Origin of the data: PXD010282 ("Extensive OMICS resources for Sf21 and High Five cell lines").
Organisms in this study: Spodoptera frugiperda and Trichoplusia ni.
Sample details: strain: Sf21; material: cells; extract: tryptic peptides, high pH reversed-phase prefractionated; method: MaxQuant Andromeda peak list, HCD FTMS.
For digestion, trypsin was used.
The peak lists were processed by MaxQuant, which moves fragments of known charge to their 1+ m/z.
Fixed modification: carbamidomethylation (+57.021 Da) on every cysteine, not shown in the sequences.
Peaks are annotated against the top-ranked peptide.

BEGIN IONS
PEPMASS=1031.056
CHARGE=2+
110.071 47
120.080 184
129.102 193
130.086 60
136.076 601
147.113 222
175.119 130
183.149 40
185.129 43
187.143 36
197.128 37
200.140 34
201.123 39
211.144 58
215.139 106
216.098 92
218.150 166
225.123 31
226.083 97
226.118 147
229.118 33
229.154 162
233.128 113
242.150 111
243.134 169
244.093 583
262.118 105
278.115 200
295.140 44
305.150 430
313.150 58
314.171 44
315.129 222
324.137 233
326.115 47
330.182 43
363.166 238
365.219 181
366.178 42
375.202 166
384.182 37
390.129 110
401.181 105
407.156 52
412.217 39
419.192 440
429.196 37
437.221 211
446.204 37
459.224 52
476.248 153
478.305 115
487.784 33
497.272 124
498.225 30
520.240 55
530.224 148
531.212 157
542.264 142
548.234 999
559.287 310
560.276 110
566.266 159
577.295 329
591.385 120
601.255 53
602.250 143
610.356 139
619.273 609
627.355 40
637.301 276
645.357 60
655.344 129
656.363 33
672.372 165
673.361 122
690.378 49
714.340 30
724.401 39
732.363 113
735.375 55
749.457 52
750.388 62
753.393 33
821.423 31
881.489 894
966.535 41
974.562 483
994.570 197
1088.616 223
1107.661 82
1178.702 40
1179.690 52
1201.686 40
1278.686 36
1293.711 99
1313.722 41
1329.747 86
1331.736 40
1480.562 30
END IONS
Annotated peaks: 147.113 = y1; 218.150 = y2; 365.219 = y3; 478.305 = y4; 591.385 = y5; 749.457 = y7; 974.562 = y9; 487.784 = y9²⁺; 1088.616 = y10; 1201.686 = y11; 1329.747 = y12; 305.150 = b2; 419.192 = b3; 548.234 = b4; 619.273 = b5; 732.363 = b6; 129.102 = y1-H2O; 130.086 = y1-NH3; 200.140 = y2-H2O; 201.123 = y2-NH3; 656.363 = y12-H2O²⁺; 401.181 = b3-H2O; 530.224 = b4-H2O; 531.212 = b4-NH3; 601.255 = b5-H2O; 602.250 = b5-NH3; 714.340 = b6-H2O; 520.240 = a4; 185.129 = internal-AI; 216.098 = internal-QS; 226.083 = internal-NE-H2O; 226.118 = internal-PQ; 242.150 = internal-IQ; 244.093 = internal-NE; 278.115 = internal-YN; 295.140 = internal-PQS-H2O; 313.150 = internal-PQS; 314.171 = internal-EAI; 315.129 = internal-NEA; 407.156 = internal-YNE; 497.272 = internal-PQSAL; 610.356 = internal-PQSALL; 120.080 = imm F; 136.076 = imm Y
Rank 1: [+27.9949]-LYNEAIQLNPQSALLFAK
Certainty: 85%
Share of listed intensity explained: 57% | Order not fixed by the main ion series: L1-Y2, P10-Q11, S12-A13